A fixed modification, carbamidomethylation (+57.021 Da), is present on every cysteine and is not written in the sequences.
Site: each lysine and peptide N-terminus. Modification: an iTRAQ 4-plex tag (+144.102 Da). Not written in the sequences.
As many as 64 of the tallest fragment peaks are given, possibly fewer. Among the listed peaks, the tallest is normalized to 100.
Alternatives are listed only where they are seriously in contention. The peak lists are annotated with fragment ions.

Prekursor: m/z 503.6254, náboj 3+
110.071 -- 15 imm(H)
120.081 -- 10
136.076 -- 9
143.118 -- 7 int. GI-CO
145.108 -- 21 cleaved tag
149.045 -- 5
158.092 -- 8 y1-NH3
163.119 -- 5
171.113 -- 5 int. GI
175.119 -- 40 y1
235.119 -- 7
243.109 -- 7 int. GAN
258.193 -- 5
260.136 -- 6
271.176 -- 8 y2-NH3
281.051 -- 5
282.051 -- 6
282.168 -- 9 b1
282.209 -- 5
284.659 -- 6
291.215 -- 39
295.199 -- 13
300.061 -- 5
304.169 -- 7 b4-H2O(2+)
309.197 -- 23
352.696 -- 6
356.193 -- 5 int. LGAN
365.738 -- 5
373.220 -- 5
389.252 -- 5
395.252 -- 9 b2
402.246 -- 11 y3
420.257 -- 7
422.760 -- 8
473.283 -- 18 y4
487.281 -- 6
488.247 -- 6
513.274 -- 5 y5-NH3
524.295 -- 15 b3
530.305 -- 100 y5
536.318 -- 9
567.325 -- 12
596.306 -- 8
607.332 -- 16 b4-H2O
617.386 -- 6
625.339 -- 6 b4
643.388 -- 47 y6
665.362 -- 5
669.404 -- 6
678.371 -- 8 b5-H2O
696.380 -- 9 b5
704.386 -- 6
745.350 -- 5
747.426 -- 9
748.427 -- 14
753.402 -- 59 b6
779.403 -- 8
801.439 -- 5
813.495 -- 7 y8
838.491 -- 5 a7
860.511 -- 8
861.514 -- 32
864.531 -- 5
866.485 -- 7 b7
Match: HLETAGILGANIR
Confidence: 0.99
Modifications: only the fixed ones
Elemental formula: C63[13C]3H113N20[15N]O19
Calculated monoisotopic mass: 1507.8593 Da
Explained intensity: 58%
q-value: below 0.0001
Source protein: Hydroxyacid-oxoacid transhydrogenase, mitochondrial (Adhfe1, Q8R0N6)
Taxon: Mus musculus
Observed mass: 1507.854 Da

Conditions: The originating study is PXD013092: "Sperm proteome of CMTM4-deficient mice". The material is from Mus musculus. Sample conditions: material: sperm; itraq mix: Cmtm4 knockout and wild type. Proteins were digested with trypsin. The instrument used was Q Exactive.